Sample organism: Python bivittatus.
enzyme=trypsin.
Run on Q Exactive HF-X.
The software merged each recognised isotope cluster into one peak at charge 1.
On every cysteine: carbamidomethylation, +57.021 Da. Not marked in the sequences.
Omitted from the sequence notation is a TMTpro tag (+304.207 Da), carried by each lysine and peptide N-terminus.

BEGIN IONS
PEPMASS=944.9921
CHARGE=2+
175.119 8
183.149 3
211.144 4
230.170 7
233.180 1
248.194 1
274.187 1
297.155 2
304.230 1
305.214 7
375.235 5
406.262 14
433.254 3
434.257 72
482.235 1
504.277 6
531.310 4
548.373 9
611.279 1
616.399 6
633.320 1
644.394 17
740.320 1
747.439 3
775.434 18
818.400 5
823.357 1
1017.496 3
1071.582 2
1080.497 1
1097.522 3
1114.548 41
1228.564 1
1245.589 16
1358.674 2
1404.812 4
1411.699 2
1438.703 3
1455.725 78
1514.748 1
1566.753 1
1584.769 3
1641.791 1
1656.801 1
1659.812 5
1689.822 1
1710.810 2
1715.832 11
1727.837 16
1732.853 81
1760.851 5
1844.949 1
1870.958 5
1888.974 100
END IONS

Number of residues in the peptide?
A total of 14 residues.

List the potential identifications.
EPIMPAQGQEETVR
Conf.: very high

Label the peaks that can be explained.
175.119: y1+
183.149: int(PI-CO)
211.144: int(PI)
274.187: y2+
297.155: int(PAQ)
305.214: whole tag
375.235: y3+
406.262: a1+
434.257: b1+
482.235: int(PAQGQ)
504.277: y4+
531.310: b2+
611.279: int(PAQGQE)
616.399: a3+
633.320: y5+
644.394: b3+
747.439: a4+
775.434: b4+
818.400: y7+
1017.496: y9+
1071.582: b7+
1097.522: y10-NH3+
1114.548: y10+
1228.564: y11-NH3+
1245.589: y11+
1358.674: y12+
1438.703: y13-NH3+
1455.725: y13+
1514.748: b11+
1888.974: prec+

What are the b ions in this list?
b1, b2, b3, b4, b7 and b11.